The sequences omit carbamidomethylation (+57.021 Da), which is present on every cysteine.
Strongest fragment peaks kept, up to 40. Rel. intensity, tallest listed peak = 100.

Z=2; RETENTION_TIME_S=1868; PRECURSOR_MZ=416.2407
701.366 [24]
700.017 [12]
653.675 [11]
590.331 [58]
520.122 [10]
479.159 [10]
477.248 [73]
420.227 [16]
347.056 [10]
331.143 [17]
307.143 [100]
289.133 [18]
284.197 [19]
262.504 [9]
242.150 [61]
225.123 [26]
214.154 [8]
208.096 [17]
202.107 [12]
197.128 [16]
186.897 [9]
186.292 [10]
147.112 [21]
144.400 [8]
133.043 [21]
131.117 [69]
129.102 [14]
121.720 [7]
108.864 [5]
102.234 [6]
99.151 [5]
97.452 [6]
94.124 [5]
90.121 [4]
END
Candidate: LQIGLCK, very high, 99%
Molecular formula: C36H66N10O10S
Monoisotopic mass: 830.4684 Da
Intensity explained: 66%
Backbone bonds with an ion: 5 of 6
From protein: SsrA-binding protein (smpB, A5FEB8)
Residues: 117-123
Marked peaks: 147.112 [y1]; 307.143 [y2]; 420.227 [y3]; 477.248 [y4]; 590.331 [y5]; 242.150 [b2]; 129.102 [y1-H2O]; 289.133 [y2-H2O]; 701.366 [y6-NH3]; 225.123 [b2-NH3]; 214.154 [a2]; 284.197 [internal-IGL]; 331.143 [internal-GLC]; 133.043 [imm. C(cam)]

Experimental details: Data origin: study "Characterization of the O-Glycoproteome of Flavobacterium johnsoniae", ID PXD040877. The sample material stems from Flavobacterium johnsoniae UW101. Sample details: strain: UW101; extract: SDS-PAGE gel bands, trypsin digest. Proteins were cut into peptides with trypsin. The instrument in this experiment was Orbitrap Fusion Lumos.